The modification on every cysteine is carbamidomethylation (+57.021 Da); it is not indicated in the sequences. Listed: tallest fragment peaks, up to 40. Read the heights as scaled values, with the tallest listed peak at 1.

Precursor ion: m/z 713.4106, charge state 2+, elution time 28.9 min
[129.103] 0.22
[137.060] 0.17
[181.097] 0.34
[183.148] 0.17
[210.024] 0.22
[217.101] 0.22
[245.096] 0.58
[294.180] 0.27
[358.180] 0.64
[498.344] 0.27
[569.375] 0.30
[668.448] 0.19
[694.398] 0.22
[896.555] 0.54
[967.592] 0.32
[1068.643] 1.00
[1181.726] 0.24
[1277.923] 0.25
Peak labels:
y_10+ 1068.643
b_3+ 358.180
b_2+ 245.096
y_8+ 896.555
b_2-CH4SO+ 181.097
y_9+ 967.592
y_5+ 569.375
b_3-CH4SO+ 294.180
y_4+ 498.344
y_11+ 1181.726
a_2+ 217.101
y_6+ 668.448
First choice: M[Oxidation]PITADLVAPILR, 99%
Mods: oxidation on M1; Formula: C64H112N16O18S; Error: +0.4 ppm; Share of listed intensity explained: 80%; Protein: Dual E2 ubiquitin-conjugating enzyme/E3 ubiquitin-protein ligase BIRC6 (BIRC6, Q9NR09); Residues: 3676-3688; Species: Homo sapiens

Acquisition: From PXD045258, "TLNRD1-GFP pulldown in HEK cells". Species: Homo sapiens. Recorded for this sample: strain: HEK293T; material: cell lysate; genotype: transient expression of GFP-TLNRD1; treatment: GFP-TLNRD1 bait; medium: DMEM with 10% fetal bovine serum; extract: GFP-Trap pulldown. The proteins were cleaved with trypsin. For these measurements the instrument was Orbitrap Fusion Lumos and fragmentation was done by HCD.